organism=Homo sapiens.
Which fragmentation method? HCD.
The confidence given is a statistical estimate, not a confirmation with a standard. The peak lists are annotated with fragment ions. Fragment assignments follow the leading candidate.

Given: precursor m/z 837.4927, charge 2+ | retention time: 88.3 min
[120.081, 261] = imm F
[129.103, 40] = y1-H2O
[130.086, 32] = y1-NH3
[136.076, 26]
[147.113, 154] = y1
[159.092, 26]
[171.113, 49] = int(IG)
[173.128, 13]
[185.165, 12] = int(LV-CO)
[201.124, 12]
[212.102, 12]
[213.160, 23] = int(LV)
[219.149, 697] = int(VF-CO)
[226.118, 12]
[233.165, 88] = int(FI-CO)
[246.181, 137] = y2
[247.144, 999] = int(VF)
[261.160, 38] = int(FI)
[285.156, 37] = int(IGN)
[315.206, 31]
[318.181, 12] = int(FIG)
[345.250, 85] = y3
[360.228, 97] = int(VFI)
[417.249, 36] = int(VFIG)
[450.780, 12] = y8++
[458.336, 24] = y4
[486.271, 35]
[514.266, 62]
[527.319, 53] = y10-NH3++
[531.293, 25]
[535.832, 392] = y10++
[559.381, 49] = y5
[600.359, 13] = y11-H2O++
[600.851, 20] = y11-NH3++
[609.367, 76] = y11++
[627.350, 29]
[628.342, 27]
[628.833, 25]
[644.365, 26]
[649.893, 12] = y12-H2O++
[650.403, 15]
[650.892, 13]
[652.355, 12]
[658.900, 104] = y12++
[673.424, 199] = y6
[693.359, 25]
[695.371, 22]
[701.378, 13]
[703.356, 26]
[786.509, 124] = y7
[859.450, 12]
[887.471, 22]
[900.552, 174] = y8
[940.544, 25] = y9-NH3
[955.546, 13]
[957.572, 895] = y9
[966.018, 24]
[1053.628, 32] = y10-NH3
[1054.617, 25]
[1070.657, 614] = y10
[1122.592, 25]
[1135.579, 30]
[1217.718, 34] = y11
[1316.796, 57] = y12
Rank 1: NSRVFIGNLNTLVVK, probability 99%
Modified residues: none; Backbone bonds with an ion: 12 of 14